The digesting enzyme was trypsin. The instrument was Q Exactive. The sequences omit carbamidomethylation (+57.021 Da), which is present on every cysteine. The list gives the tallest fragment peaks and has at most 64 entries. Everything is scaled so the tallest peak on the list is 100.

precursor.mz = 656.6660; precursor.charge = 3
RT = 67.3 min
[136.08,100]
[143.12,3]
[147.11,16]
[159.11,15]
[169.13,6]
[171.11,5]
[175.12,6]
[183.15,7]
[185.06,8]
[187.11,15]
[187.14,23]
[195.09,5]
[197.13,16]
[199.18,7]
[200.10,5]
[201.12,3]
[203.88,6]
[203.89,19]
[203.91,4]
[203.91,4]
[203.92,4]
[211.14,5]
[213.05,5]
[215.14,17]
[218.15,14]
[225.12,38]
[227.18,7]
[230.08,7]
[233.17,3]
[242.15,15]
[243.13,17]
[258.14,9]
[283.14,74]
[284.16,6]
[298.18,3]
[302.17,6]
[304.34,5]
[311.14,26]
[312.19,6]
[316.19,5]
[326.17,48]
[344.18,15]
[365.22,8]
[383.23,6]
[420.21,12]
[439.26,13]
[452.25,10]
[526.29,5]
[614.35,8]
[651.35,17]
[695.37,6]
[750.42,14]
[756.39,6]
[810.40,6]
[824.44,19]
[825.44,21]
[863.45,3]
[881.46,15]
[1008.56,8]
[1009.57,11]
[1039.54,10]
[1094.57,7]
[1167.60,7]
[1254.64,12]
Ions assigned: 147.11 y1 | 218.15 y2 | 365.22 y3 | 452.25 y4 | 651.35 y6 | 750.42 y7 | 881.46 y8 | 1094.57 y10 | 311.14 b2 | 201.12 y2-NH3 | 863.45 y8-H2O | 283.14 a2 | 143.12 int VA-CO | 171.11 int VA | 195.09 int GH | 200.10 int AQ | 242.15 int LQ | 136.08 imm. Y
Shortlist:
1. YFLQQGHNVMVAQSFAK | confident
PTMs: none
Elemental formula: C90H134N24O24S
Mass error: +1.9 ppm
Matched intensity: 41%
Bond coverage: 9 of 16
Observed mass: 1966.976 Da